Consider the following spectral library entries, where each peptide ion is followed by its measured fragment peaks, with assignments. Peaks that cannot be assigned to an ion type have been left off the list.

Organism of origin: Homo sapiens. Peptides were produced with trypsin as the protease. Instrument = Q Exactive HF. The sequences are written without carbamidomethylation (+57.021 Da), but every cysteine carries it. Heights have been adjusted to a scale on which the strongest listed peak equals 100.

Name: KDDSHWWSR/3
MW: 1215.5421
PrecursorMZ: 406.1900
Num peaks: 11
110.071 93 immonium H
159.092 100 immonium W
175.119 47 y1
225.099 11 internal SH
262.150 14 y2
386.186 15 y5^2
430.215 11 y3-H2O
448.230 81 y3
544.732 36 y8^2
583.244 13 b5
634.307 88 y4
Chance of being right: 0.99

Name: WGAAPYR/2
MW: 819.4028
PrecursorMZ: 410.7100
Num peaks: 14
136.075 5 immonium Y
158.092 4 y1-NH3
159.091 70 immonium W
175.119 40 y1
233.128 4 internal PY-CO
244.108 15 b2
261.125 5 internal PY
315.143 4 b3
402.194 18 precursor-NH3^2
418.207 23 y3-NH3
435.233 31 y3
506.270 22 y4
577.312 33 y5
634.331 100 y6
Chance of being right: 0.99

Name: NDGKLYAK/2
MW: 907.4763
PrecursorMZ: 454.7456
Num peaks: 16
129.102 100 y1-H2O
130.087 33 y1-NH3
136.076 9 immonium Y
147.113 37 y1
186.125 4 internal GK
202.083 4 a2
218.151 18 y2
230.078 4 b2
340.210 5 y6^2
381.213 15 y3
397.723 13 y7^2
398.166 3 b4-NH3
446.236 4 precursor-NH3^2
494.295 15 y4
679.415 17 y6
794.434 5 y7
Chance of being right: 0.99

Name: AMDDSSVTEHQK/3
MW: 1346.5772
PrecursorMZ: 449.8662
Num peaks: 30
104.053 30 immonium M
110.072 21 immonium H
129.102 31 y1-H2O
130.087 14 y1-NH3
147.112 22 y1
175.073 7 internal SS
175.090 100 a2
185.055 33 internal DS-H2O
203.066 27 internal DS
203.085 16 b2
219.080 4 internal MD-CO
231.061 47 internal DD
247.075 10 internal MD
257.160 14 y2-H2O
258.143 18 y2-NH3
266.125 18 internal HQ
275.172 15 y2
300.083 21 internal DDS-H2O
318.092 5 internal DDS
362.102 4 internal MDD
368.155 5 internal TEH
412.230 38 y3
458.230 15 y8^2
496.216 6 internal TEHQ
541.271 13 y4
625.295 5 y5-NH3
642.318 72 y5
741.388 28 y6
828.423 25 y7
915.450 15 y8
Chance of being right: 0.99